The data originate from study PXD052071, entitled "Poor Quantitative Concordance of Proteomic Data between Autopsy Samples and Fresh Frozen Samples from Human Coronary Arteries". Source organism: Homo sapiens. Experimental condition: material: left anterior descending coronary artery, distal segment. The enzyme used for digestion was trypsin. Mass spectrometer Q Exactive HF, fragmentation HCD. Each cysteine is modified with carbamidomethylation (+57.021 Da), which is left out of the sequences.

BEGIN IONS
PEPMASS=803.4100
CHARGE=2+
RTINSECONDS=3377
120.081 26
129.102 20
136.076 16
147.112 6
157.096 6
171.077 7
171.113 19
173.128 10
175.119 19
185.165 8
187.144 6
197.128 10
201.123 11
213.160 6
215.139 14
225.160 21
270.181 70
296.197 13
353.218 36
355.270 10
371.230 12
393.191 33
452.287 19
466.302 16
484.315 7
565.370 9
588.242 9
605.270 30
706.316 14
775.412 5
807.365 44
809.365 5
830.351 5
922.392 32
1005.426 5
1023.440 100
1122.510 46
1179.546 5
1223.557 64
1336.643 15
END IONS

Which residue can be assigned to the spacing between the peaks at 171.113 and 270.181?
The distance between the peaks is 99.068, which fits the residue mass of valine (V), 99.068.

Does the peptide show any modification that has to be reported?
None to report.

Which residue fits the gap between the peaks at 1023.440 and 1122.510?
A residue mass of 99.068, that of valine (V), matches the observed gap of 99.070.

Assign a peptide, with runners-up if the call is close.
  LGVLTVTDTTPDSMR [99%]

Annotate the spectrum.
y1+ = 175.119, y3+ = 393.191, y5+ = 605.270, y6+ = 706.316, y7+ = 807.365, y8+ = 922.392, y9+ = 1023.440, y10+ = 1122.510, y11+ = 1223.557, y12+ = 1336.643, b2+ = 171.113, b3+ = 270.181, b5+ = 484.315, y5-NH3+ = 588.242, y9-H2O+ = 1005.426, b5-H2O+ = 466.302, b6-H2O+ = 565.370, internal GV-CO = 129.102, internal GV = 157.096, internal TV-CO = 173.128, internal VL-CO = 185.165, internal LT-CO = 187.144, internal LT-H2O = 197.128, internal TV = 201.123, internal VL = 213.160, internal LT = 215.139, internal GVLT = 371.230

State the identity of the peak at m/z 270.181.
The ion at m/z 270.181 is b3+, corresponding to the first 3 residues (LGV), charge 1+.

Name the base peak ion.
m/z 1023.440 corresponds to y9+, i.e. the last 9 residues (TDTTPDSMR), charge 1+.

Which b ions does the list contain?
b2, b3 and b5.

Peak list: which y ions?
y1, y3, y5, y6, y7, y8, y9, y10, y11 and y12.